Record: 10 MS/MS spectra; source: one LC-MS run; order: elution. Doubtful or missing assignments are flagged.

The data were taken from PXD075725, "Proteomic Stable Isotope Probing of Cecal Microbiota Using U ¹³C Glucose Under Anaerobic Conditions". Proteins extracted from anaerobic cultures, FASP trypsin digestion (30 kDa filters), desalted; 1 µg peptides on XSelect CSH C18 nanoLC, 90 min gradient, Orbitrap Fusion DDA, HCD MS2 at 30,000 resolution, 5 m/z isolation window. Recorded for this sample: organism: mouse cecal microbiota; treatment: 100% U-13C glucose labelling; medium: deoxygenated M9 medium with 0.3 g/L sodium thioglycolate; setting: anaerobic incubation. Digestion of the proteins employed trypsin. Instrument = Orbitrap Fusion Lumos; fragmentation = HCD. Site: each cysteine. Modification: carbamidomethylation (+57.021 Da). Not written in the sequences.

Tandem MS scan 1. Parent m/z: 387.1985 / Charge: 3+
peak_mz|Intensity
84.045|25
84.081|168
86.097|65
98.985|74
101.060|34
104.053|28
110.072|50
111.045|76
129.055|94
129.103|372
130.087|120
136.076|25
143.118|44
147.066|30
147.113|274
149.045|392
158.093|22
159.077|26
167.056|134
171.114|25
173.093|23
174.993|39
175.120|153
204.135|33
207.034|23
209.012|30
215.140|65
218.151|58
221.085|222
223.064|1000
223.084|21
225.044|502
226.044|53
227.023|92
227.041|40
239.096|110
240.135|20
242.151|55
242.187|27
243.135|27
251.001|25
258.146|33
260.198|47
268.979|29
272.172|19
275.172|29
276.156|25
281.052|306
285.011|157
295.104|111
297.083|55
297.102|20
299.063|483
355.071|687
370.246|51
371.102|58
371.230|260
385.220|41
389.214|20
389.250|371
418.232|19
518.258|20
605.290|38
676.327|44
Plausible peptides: no peptide assigned

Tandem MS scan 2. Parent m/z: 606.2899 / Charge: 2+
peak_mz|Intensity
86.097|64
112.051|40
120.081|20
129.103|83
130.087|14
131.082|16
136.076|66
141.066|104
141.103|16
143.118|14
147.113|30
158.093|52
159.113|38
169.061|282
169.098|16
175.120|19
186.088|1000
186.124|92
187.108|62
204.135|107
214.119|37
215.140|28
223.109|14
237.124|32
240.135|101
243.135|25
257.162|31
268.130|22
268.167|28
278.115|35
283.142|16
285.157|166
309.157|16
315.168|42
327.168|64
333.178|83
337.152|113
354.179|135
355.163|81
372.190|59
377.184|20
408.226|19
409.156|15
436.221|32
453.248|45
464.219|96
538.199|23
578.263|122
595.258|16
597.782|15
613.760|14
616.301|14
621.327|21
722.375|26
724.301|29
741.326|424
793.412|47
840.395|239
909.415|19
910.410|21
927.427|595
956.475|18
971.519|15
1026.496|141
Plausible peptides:
- ANVSVFNM(+15.99)EGK - 0.95
PTMs: oxidation on M8
Molecular formula: C51H82N14O18S
Mass error: +0.0 ppm
Matched intensity: 76%
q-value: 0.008
Stretches of unproven order: A1-N2, F6-M8
Peak labels: b2 186.088 | y8 927.427 | y6 741.326 | b2-17 169.061 | y7 840.395 | b3 285.157 | y9 1026.496 | b4-18 354.179 | y2 204.135 | y8^2+ 464.219 | y2-18 186.124 | y1-18 129.103 | y3 333.178 | b4-17 355.163 | y2-17 187.108 | b4 372.190 | a2 158.093 | b5-18 453.248 | y3-18 315.168 | int NV 214.119 | a3 257.162 | y1 147.113 | y6-17 724.301 | int FNM(+15.99)E 538.199 | b3-17 268.130 | imm(F) 120.081 | y8-18 909.415 | int FNM(+15.99) 409.156 | parent-17^2+ 597.782 | y1-17 130.087

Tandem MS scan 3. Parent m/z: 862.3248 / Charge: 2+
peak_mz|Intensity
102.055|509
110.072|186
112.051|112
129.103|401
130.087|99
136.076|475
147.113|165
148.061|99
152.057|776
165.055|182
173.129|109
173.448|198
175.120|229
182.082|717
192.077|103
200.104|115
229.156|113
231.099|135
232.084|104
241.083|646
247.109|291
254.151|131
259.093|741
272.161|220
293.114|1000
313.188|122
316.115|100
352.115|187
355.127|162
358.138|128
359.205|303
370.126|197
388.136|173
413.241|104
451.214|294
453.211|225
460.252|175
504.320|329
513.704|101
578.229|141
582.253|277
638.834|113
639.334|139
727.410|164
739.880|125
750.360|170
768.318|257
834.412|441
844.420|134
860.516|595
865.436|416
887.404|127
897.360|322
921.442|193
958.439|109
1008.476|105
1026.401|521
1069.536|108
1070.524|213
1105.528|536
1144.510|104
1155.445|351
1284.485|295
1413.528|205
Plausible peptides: unidentified

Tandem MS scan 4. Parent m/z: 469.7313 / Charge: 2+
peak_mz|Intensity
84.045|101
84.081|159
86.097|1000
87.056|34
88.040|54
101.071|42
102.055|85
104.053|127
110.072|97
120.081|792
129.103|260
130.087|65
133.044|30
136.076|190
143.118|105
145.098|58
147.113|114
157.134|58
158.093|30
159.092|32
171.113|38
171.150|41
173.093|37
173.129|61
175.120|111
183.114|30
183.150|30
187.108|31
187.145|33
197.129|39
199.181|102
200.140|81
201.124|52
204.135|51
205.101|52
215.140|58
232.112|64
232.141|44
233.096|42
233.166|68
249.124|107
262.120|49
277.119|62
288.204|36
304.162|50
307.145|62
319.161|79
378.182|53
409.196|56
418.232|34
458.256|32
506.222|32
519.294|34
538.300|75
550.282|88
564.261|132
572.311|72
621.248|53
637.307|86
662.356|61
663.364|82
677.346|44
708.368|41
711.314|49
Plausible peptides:
- GGFIWACK - 0.80
Peak labels: imm(L/I) 86.097 | imm(F) 120.081 | y1-18 129.103 | imm(K-17) 84.081 | y4 564.261 | y1 147.113 | y1-17 130.087 | y2 307.145 | y3 378.182 | b3 262.120 | y5 677.346 | a2 87.056 | imm(W) 159.092 | imm(C(cam)) 133.044

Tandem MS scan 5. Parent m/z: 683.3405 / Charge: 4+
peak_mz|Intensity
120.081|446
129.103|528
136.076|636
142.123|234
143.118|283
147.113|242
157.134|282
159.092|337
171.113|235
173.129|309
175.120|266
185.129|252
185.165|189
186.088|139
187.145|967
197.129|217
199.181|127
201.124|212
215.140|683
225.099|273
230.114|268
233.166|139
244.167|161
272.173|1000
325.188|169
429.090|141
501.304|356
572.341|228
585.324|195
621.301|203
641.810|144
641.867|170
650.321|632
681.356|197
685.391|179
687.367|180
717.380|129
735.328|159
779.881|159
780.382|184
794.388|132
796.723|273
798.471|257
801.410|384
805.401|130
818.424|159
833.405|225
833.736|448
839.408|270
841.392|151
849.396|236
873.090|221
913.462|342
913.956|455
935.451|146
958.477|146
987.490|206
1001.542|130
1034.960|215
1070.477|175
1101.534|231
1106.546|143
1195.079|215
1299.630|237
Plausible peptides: no peptide assigned

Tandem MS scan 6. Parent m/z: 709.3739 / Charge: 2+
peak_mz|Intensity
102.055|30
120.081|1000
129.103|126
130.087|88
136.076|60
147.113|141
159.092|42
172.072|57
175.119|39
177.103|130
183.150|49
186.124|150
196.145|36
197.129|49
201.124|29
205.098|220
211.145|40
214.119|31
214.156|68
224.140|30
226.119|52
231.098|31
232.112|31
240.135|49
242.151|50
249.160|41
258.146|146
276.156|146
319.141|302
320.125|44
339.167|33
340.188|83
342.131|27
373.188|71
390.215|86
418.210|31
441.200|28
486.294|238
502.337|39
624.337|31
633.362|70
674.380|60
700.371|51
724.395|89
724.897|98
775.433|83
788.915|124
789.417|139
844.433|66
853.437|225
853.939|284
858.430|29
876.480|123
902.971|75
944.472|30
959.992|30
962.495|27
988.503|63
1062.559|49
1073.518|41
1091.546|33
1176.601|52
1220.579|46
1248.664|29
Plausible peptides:
- QLNWTTGDITIR - 0.90
PTMs: none
Molecular formula: C62H100N18O20
Mass error: -2.0 ppm
Matched intensity: 12%
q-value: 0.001
Stretches of unproven order: Q1-L2, G7-D8, I9-I11
Peak labels: y8 876.480 | y7 775.433 | a2 214.156 | y6 674.380 | y10 1176.601 | parent-18^2+ 700.371 | b2 242.151 | y9 1062.559 | imm(W) 159.092 | y4 502.337 | y1 175.119 | b3-17 339.167 | b2-18 224.140
Looks chimeric with: FGNVEETVVTREEFPLEK (3+, m/z 708.36): y1 147.113 | b2 205.098 | y2 276.156 | b3 319.141 | b4 418.210 | y4 486.294 | y5 633.362

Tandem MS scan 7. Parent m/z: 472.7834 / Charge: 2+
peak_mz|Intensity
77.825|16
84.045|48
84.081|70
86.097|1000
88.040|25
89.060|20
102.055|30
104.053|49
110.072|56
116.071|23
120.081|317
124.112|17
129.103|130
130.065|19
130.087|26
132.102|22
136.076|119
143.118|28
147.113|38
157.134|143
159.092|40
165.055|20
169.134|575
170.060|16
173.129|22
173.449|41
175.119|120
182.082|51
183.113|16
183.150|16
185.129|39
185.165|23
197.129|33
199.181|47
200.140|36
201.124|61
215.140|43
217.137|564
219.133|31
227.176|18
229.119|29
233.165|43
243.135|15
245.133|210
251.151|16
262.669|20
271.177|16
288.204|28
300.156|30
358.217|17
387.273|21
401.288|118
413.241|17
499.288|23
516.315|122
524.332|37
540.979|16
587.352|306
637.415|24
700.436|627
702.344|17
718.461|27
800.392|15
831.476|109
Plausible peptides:
- LMLADLIR - 0.99
PTMs: none
Molecular formula: C42H77N11O11S
Mass error: -0.2 ppm
Matched intensity: 63%
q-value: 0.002
Stretches of unproven order: none
Peak labels: imm(L/I) 86.097 | y6 700.436 | a2 217.137 | y5 587.352 | b2 245.133 | int LA-28 157.134 | y4 516.315 | y1 175.119 | y3 401.288 | y7 831.476 | int DL-28 201.124 | imm(M) 104.053 | int LI-28 199.181 | int LA 185.129 | int LAD 300.156 | int DL 229.119 | y2 288.204 | imm(D) 88.040 | y4-17 499.288 | int LI 227.176 | int LADL 413.241 | b3 358.217 | y2-17 271.177

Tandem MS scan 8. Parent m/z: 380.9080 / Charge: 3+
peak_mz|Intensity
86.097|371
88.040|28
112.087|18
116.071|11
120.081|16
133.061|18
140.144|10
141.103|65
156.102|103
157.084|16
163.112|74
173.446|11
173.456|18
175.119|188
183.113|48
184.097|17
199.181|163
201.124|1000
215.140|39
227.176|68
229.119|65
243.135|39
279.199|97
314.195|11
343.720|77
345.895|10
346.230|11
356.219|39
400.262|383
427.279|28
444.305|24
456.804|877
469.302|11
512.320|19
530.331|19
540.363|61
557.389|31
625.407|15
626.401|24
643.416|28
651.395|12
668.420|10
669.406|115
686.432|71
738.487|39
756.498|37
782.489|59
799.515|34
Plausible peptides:
- DIILELLRR - 0.95
PTMs: none
Molecular formula: C51H93N15O14
Mass error: -0.4 ppm
Matched intensity: 87%
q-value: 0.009
Stretches of unproven order: D1-I2, L7-R8
Peak labels: a2 201.124 | y7^2+ 456.804 | y6^2+ 400.262 | imm(L/I) 86.097 | y1 175.119 | int II-28 199.181 | y5-17 669.406 | y4^2+ 279.199 | y5^2+ 343.720 | y5 686.432 | int II 227.176 | b2 229.119 | y4-17 540.363 | y6-17 782.489 | int ILE 356.219 | int LE 243.135 | int LE-28 215.140 | y6 799.515 | y4 557.389 | y3-17 427.279 | a1 88.040 | y3 444.305 | int ELLR 512.320 | imm(R-17) 112.087 | int IILE 469.302 | y2-17 314.195 | y5-18 668.420

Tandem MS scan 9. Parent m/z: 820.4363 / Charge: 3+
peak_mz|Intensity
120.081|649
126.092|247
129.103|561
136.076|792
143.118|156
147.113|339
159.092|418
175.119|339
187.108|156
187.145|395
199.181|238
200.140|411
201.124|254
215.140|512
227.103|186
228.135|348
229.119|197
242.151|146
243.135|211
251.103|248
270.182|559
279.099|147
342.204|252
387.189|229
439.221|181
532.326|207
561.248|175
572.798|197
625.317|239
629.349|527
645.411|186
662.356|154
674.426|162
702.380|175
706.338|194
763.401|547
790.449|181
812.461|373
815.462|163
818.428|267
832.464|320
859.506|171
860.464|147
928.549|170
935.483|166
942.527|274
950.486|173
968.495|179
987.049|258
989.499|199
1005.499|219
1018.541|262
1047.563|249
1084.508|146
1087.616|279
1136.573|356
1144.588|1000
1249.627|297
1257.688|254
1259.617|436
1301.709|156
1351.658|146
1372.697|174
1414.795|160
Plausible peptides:
- VSNADPDRIKFAEEEILFPLR - 0.65
Peak labels: imm(F) 120.081 | y1 175.119 | y16^2+ 987.049 | y4 532.326 | y5 645.411 | b2 187.108

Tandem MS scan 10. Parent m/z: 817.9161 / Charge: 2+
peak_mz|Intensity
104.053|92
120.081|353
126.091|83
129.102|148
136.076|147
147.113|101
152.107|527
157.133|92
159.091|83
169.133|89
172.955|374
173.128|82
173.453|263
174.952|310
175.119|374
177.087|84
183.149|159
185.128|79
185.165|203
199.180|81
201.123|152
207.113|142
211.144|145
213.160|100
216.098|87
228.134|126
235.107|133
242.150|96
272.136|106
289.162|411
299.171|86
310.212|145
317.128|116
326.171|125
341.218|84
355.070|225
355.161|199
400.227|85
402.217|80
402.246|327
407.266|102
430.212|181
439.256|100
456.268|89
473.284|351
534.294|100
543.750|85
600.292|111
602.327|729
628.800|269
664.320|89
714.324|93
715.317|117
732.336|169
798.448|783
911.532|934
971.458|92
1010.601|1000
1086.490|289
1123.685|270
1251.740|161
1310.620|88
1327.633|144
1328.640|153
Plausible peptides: no peptide assigned